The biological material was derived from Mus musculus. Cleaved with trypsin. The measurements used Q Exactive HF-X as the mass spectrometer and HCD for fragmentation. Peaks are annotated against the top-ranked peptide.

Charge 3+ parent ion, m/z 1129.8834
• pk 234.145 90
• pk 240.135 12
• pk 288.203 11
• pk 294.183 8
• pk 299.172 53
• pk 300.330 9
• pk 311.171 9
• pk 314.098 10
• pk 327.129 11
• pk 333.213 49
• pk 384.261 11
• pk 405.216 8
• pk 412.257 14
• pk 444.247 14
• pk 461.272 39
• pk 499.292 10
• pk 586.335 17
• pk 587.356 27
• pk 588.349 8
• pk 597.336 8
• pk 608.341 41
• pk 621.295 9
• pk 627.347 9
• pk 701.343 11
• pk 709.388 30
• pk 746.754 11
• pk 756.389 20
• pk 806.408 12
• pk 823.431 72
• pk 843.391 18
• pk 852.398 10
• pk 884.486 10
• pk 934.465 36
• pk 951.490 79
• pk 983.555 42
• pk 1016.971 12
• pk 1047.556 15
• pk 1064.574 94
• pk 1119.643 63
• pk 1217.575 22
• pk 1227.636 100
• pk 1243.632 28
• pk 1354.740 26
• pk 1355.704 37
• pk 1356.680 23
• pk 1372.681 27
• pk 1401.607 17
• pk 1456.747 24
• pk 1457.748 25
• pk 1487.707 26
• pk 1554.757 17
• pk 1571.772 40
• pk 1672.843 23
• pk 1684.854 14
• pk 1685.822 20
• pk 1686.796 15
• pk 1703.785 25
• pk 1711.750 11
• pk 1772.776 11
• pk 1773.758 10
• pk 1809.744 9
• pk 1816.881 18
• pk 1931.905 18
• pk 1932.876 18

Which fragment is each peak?
234.145 (y2); 333.213 (y3); 461.272 (y4); 608.341 (y5); 709.388 (y6); 823.431 (y7); 951.490 (y8); 1064.574 (y9); 1227.636 (y10); 1355.704 (y11); 1456.747 (y12); 1571.772 (y13); 1684.854 (y14); 299.172 (b3); 412.257 (b4); 499.292 (b5); 627.347 (b6); 756.389 (b7); 884.486 (b8); 983.555 (b9); 1243.632 (b11); 1372.681 (b12); 1487.707 (b13); 1703.785 (b15); 852.398 (b15 2+); 1816.881 (b16); 1931.905 (b17); 1016.971 (b18 2+); 444.247 (y4-NH3); 806.408 (y7-NH3); 934.465 (y8-NH3); 1047.556 (y9-NH3); 1554.757 (y13-NH3); 843.391 (b15-H2O 2+); 384.261 (a4); 405.216 (int QYL); 1457.748 (y12 13C)

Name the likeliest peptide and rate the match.
ALNLSQEKVEMEDSELDTQYLQNTFQVSK (near certain)

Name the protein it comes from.
Breast cancer type 1 susceptibility protein homolog (Brca1, P48754), residues 827 to 855.